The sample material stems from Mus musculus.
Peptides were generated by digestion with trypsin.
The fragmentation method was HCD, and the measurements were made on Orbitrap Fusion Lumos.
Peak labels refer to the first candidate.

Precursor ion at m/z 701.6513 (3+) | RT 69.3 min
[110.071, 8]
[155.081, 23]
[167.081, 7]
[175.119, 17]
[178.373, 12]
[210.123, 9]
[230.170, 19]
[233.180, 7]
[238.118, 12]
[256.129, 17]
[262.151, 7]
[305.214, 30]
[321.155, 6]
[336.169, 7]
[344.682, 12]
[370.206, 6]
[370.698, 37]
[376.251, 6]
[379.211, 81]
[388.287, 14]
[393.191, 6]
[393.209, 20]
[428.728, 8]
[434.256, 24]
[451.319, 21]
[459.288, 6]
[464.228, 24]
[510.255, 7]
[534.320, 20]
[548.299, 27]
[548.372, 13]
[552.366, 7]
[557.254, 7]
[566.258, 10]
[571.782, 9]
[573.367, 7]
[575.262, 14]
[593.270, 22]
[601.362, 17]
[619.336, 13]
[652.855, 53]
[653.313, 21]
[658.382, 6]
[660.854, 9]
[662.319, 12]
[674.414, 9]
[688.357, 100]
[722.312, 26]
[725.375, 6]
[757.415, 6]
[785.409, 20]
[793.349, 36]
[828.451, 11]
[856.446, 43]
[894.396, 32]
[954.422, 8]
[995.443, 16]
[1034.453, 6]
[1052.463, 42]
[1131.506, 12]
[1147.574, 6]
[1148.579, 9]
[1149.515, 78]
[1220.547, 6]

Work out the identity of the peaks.
  175.119 y(1)
  262.151 y(2)
  393.191 y(3)
  464.228 y(4)
  593.270 y(5)
  722.312 y(6)
  793.349 y(7)
  894.396 y(8)
  995.443 y(9)
  1052.463 y(10)
  1149.515 y(11)
  575.262 y(11) 2+
  1220.547 y(12)
  434.256 b(1)
  548.299 b(2)
  619.336 b(3)
  954.422 b(6)
  1131.506 y(11)-H2O
  566.258 y(11)-H2O 2+
  688.357 b(4)-H3PO4
  785.409 b(5)-H3PO4
  856.446 b(6)-H3PO4
  1034.453 b(7)-NH3
  155.081 PG internal
  238.118 PGT-H2O internal
  256.129 PGT internal
  557.254 PGTTAE internal
  305.214 whole tag

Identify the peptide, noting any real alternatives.
[TMTpro]-ENAS[Phospho]PAPGTTAEEAMSR, 0.99

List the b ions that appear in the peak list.
b1, b2, b3 and b6.

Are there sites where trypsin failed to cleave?
Count: 0.